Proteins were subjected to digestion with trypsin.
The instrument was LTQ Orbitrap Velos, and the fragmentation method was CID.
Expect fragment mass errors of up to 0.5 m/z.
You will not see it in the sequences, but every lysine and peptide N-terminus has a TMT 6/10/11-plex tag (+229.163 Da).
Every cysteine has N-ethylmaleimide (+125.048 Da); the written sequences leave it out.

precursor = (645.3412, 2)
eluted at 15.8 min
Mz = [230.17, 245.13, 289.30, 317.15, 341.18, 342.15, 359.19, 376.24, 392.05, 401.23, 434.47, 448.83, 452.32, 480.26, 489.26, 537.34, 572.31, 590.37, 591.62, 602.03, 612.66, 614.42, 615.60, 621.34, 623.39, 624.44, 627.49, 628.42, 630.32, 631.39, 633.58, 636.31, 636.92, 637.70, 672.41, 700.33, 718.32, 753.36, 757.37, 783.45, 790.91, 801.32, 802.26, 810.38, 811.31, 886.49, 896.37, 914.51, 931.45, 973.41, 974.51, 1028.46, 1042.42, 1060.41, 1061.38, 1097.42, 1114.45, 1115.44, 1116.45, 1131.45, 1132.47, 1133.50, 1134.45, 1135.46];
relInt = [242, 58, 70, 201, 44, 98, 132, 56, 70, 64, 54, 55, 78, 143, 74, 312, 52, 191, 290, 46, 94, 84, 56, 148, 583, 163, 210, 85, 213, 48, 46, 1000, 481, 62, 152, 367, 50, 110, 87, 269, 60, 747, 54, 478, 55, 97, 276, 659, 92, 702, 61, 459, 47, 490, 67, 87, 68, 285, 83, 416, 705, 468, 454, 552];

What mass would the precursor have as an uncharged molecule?
1288.668 Da, i.e. (m/z − 1.00728) × 2.

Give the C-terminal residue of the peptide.
Arginine, i.e. R.

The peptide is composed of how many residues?
9 residues long.

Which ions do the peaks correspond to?
289.30 is a1, 317.15 is b1, 359.19 is y3-NH3, 376.24 is y3, 452.32 is a2, 480.26 is b2, 489.26 is y4, 537.34 is b3, 572.31 is y5-H2O, 590.37 is y5, 636.31 is parent-H2O(2+), 700.33 is b4, 753.36 is y6, 783.45 is b5-H2O, 801.32 is b5, 802.26 is b5 13C, 810.38 is y7, 811.31 is y7 13C, 886.49 is a6, 896.37 is b6-H2O, 914.51 is b6, 973.41 is y8, 974.51 is y8 13C, 1028.46 is b7, 1097.42 is b8-H2O, 1115.44 is b8, 1116.45 is b8 13C

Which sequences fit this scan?
SYGYTINSR (high)

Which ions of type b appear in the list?
b1, b2, b3, b4, b5, b6, b7 and b8.

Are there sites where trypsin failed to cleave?
No missed sites.